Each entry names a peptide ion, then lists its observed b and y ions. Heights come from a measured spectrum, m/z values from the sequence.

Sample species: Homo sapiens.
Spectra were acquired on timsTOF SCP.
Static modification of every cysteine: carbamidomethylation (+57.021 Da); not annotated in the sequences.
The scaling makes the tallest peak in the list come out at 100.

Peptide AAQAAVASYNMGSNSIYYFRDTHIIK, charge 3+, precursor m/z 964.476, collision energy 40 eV
260.197  17 <y2>
271.140  36 <b3>
342.177  32 <b4>
413.214  100 <b5>
512.283  85 <b6>
583.320  47 <b7>
670.352  17 <b8>
833.415  20 <b9>
835.438  34 <y13 2+>
878.954  39 <y14 2+>
882.516  16 <y7>
907.465  32 <y15 2+>
947.458  10 <b10>
972.985  53 <y16 2+>
1030.007  35 <y17 2+>
1078.499  20 <b11>
1111.539  30 <y18 2+>
1155.055  17 <y19 2+>
1190.573  74 <y20 2+>
1191.545  26 <b22 2+>
1240.107  22 <y21 2+>
1275.626  34 <y22 2+>
1311.145  4 <y23 2+>

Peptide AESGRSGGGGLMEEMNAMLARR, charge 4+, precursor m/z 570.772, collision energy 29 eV
546.276  94 <y9 2+>
588.274  47 <b6>
595.267  65 <b13 2+>
610.797  100 <y10 2+>
676.318  71 <y11 2+>
702.317  88 <b8>
732.860  53 <y12 2+>
816.359  72 <b10>
890.419  38 <y17 2+>
929.444  45 <b11>

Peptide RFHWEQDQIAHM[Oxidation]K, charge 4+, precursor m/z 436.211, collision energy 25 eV
441.236  49 <b3>
442.712  63 <b6 2+>
502.244  100 <y4>
615.328  54 <y5>
627.315  94 <b4>
756.358  21 <b5>
999.443  54 <b7>

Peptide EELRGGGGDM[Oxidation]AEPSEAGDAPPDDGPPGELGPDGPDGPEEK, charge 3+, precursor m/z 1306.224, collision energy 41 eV
559.272  53 <y5>
828.373  51 <y8>
1036.458  42 <y21 2+>
1040.453  40 <y10>
1135.461  100 <b23 2+>
1193.520  38 <y25 2+>
1210.559  70 <y12>
1212.498  75 <b25 2+>
1218.505  55 <b12>

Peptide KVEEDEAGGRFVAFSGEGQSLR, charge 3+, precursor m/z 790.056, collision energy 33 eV
357.213  57 <b3>
375.235  48 <y3>
486.256  37 <b4>
526.262  38 <y10 2+>
536.257  85 <b10 2+>
560.315  42 <y5>
601.283  84 <b5>
659.325  84 <b12 2+>
694.844  58 <b13 2+>
730.325  55 <b6>
746.379  22 <y7>
768.378  50 <b14 2+>
784.402  71 <y15 2+>
811.894  44 <b15 2+>
819.921  100 <y16 2+>
833.411  43 <y8>
884.442  71 <y17 2+>
941.956  42 <y18 2+>
1006.477  43 <y19 2+>
1070.998  100 <y20 2+>
1071.506  55 <b10>
1120.533  42 <y21 2+>

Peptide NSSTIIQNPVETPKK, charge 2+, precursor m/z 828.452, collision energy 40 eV
372.261  88 <y3>
390.162  10 <b4>
473.308  83 <y4>
503.246  84 <b5>
602.351  95 <y5>
616.330  55 <b6>
744.389  23 <b7>
798.472  70 <y7>
858.432  59 <b8>
912.515  76 <y8>
1040.573  68 <y9>
1153.658  61 <y10>
1183.595  47 <b11>
1266.742  100 <y11>
1509.791  98 <b14>

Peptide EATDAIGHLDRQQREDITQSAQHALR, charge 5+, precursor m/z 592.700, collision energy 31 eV
288.203  25 <y2>
348.201  71 <y6 2+>
359.240  57 <y3>
391.717  81 <y7 2+>
417.162  44 <b4>
455.746  71 <y8 2+>
488.199  27 <b5>
496.299  100 <y4>
590.291  76 <b11 2+>
624.358  97 <y5>
695.395  48 <y6>
782.427  37 <y7>
796.400  53 <b14 2+>
860.922  51 <b15 2+>
974.977  39 <b17 2+>
1089.530  19 <b19 2+>
1133.046  29 <b20 2+>

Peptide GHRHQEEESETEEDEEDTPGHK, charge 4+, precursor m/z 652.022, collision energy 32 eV
284.172  19 <y2>
308.657  17 <b5 2+>
341.193  11 <y3>
351.189  21 <b3>
373.178  11 <b6 2+>
392.185  21 <y7 2+>
437.699  17 <b7 2+>
438.246  100 <y4>
456.707  11 <y8 2+>
488.248  23 <b4>
502.221  17 <b8 2+>
514.220  17 <y9 2+>
539.294  22 <y5>
545.737  44 <b9 2+>
578.741  16 <y10 2+>
610.258  93 <b10 2+>
616.306  9 <b5>
643.263  24 <y11 2+>
654.321  83 <y6>
660.782  45 <b11 2+>
693.786  15 <y12 2+>
725.303  82 <b12 2+>
745.349  8 <b6>
783.363  58 <y7>
789.824  27 <b13 2+>
801.824  26 <y14 2+>
847.338  48 <b14 2+>
866.345  11 <y15 2+>
874.391  12 <b7>
911.859  24 <b15 2+>
912.406  14 <y8>
976.380  8 <b16 2+>
1003.434  7 <b8>
1027.433  17 <y9>
1033.894  10 <b17 2+>
1059.417  12 <y18 2+>
1090.466  10 <b9>
1156.475  5 <y10>
1161.455  7 <b20 2+>
1219.509  7 <b10>
1386.566  10 <y12>